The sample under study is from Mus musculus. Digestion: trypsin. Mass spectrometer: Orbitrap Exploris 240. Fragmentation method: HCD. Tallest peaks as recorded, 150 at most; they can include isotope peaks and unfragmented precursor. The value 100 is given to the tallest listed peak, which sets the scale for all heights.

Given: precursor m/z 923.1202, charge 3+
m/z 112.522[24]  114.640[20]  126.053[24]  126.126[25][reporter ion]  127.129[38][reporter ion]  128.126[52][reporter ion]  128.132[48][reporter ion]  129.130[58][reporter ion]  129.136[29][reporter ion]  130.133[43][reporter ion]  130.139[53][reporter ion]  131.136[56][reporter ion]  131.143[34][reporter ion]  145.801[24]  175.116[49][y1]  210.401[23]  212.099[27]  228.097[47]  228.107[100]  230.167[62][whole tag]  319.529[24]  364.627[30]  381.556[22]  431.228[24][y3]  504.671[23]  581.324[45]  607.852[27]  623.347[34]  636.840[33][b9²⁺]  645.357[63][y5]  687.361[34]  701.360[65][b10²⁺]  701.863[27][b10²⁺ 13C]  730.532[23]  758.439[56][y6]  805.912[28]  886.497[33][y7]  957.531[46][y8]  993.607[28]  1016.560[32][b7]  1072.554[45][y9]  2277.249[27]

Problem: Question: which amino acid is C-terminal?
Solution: R, that is, arginine.

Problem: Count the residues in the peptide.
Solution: It has 21 residues.

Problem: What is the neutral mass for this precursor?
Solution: Multiplying (m/z − 1.00728) by 3 gives a neutral mass of 2766.339 Da.

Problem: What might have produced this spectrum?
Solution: (+229.16)-ERVMVATQQEM(+15.99)M(+15.99)DAQLTLQQR
Match confidence: 0.99
Alternatives: none found

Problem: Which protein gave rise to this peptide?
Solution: NADH dehydrogenase [ubiquinone] 1 beta subcomplex subunit 7 (Ndufb7, Q9CR61), residues 36 to 56.

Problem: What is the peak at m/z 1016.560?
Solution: It is b7 at m/z 1016.560: the first 7 residues (ERVMVAT), charge 1+.